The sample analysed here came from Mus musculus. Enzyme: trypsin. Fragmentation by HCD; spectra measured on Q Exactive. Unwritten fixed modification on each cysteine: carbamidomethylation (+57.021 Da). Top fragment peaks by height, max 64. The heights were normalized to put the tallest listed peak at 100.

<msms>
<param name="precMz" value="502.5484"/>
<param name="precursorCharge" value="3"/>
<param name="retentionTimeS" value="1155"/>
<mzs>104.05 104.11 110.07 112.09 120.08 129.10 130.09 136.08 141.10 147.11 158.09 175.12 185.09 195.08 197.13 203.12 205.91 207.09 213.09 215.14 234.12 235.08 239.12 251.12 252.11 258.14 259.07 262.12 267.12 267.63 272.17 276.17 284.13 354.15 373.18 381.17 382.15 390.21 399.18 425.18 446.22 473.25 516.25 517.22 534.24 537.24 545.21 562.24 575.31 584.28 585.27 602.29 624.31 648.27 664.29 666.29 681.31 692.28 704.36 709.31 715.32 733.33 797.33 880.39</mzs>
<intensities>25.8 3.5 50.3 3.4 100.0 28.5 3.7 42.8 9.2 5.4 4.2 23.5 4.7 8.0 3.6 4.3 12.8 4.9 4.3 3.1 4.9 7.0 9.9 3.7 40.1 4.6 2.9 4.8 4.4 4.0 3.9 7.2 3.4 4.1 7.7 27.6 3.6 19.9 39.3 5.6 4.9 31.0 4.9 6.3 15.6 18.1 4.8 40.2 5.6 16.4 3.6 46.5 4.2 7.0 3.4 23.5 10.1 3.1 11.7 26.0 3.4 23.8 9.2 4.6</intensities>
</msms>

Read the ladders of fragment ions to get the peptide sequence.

Precursor record: m/z 502.5484 | charge 3+ | neutral mass 1504.623 Da.

y series (read from the C-terminus; start 19.018, water plus a proton):
y1 175.12: +156.10 = R
y2 276.17: +101.05 = T
y3 390.21: +114.04 = N
y4 537.24: +147.03 = M(+15.99)
y5 666.29: +129.05 = E
y6 797.33: +131.04 = M
Subtract the last y ion from the whole peptide (MH+): 708.30 = a gap, left open

b ladder as read from the N-terminus, with a proton (1.007) as the base:
b2 252.11: +251.10 = a gap that could be H + N
b3 399.18: +147.07 = F
b4 562.24: +163.06 = Y
b5 709.31: +147.07 = F

Putting the steps together: [gap 251.10]FYFMEM(ox)NTR. This is not a full sequence.

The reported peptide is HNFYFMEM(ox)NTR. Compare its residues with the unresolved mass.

- HN: calculated 251.102, observed 251.10
The peptide's calculated mass is 1504.623 Da.

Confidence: 99%
Explained peaks:
M immonium	104.05
H immonium	110.07
R-NH3 immonium	112.09
F immonium	120.08
Y immonium	136.08
y1-NH3	158.09
y1	175.12
NF-CO internal	234.12
b2-NH3	235.08
b2	252.11
NF internal	262.12
y2	276.17
y3-NH3	373.18
b3-H2O	381.17
b3-NH3	382.15
y3	390.21
b3	399.18
NFY internal	425.18
y4-CH4SO	473.25
a4	534.24
y4	537.24
b4-NH3	545.21
b4	562.24
y5-CH4SO	602.29
y5-H2O	648.27
y5	666.29
a5	681.31
b5-NH3	692.28
b5	709.31
y6-CH4SO	733.33
y6	797.33
y7-CH4SO	880.39